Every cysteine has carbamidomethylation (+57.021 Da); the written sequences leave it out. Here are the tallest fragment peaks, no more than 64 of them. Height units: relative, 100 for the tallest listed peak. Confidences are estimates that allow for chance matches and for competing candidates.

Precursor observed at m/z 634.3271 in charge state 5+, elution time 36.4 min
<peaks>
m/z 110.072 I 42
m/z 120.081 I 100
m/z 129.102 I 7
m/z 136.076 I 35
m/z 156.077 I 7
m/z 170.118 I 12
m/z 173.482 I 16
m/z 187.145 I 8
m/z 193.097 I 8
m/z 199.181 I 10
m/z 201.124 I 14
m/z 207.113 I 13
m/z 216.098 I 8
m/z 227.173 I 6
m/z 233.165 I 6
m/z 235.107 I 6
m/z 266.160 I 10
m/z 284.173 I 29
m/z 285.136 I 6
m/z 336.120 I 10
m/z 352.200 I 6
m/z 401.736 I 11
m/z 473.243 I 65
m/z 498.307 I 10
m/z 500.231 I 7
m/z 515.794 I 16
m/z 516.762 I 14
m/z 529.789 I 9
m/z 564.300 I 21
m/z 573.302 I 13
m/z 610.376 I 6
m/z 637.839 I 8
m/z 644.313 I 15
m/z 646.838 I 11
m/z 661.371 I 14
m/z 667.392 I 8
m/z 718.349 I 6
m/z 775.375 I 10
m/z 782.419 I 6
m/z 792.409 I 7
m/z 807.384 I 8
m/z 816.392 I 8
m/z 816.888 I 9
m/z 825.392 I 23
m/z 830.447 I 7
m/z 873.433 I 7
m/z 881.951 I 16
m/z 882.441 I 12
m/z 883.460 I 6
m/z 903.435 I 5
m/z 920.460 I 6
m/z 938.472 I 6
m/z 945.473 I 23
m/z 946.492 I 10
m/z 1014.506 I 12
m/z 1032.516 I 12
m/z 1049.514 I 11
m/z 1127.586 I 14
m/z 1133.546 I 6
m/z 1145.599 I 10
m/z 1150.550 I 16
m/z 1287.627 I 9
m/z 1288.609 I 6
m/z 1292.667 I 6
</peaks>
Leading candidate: RKPVEGYDISFLITNFHTEQMYK[+86.0368]HK
P(correct): 90%
Formula: C145H219N37O41S
Mass error: +2.6 ppm
Intensity explained: 76%
Protein's organism: Mus musculus
Precursor neutral mass: 3166.599 Da
Marked peaks: 284.17 is y2, 498.31 is y3, 661.37 is y4, 792.41 is y5, 920.46 is y6, 1049.51 is y7, 1150.55 is y8, 1287.63 is y9, 644.31 is y9^2+, 825.39 is y12^2+, 938.47 is y14^2+, 610.38 is b5, 667.39 is b6, 830.45 is b7, 945.47 is b8, 473.24 is b8^2+, 529.79 is b9^2+, 1145.60 is b10, 573.30 is b10^2+, 1292.67 is b11, 646.84 is b11^2+, 129.10 is y1-H2O, 266.16 is y2-H2O, 775.38 is y5-NH3, 903.44 is y6-NH3, 1133.55 is y8-NH3, 816.39 is y12-H2O^2+, 816.89 is y12-NH3^2+, 873.43 is y13-NH3^2+, 1127.59 is b10-H2O, 564.30 is b10-H2O^2+, 637.84 is b11-H2O^2+, 201.12 is int. IS, 207.11 is int. SF-CO, 216.10 is int. TN, 235.11 is int. SF, 285.14 is int. FH, 336.12 is int. GYD, 352.20 is int. K[+86.0368]H, 500.23 is int. TNFH, 110.07 is H immonium, 120.08 is F immonium, 136.08 is Y immonium

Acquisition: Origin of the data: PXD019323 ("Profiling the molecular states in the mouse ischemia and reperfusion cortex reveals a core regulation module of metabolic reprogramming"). The sample was prepared from Mus musculus. enzyme=trypsin. Instrument = Q Exactive Plus; fragmentation = HCD.